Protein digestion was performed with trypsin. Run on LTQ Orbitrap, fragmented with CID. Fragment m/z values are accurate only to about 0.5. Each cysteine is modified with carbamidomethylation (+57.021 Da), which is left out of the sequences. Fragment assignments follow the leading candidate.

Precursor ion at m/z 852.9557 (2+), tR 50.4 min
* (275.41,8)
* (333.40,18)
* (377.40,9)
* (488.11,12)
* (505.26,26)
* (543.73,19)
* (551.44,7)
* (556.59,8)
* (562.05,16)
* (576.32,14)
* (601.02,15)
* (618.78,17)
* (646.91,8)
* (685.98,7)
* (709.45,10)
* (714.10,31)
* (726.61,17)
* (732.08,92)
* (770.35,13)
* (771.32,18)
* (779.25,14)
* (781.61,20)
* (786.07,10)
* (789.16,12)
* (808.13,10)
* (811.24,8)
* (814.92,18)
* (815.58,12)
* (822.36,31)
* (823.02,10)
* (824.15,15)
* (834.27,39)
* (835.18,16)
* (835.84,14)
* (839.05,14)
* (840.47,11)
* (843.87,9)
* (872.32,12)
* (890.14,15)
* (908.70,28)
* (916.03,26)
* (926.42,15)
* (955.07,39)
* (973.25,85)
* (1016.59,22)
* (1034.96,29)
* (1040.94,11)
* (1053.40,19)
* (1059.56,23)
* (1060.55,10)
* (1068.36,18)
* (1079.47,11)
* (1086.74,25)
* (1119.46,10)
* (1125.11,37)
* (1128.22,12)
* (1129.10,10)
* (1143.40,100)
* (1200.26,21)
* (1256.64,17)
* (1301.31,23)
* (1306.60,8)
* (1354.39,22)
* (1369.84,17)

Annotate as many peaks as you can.
y5-NH3 at 488.11, y5 at 505.26, y10(2+) at 543.73, b5 at 562.05, b6-H2O at 601.02, b7-H2O at 714.10, b7 at 732.08, b8-H2O at 771.32, b8 at 789.16, prec-H2O(2+) at 843.87, b9-H2O at 872.32, b9 at 890.14, y8 at 916.03, y9 at 973.25, b10 at 1053.40, y10-H2O at 1068.36, y11 at 1143.40, b11 at 1200.26, y12 at 1256.64, b12 at 1301.31, b13-H2O at 1354.39

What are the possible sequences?
AYTLLGLGTYFTAGEK, confident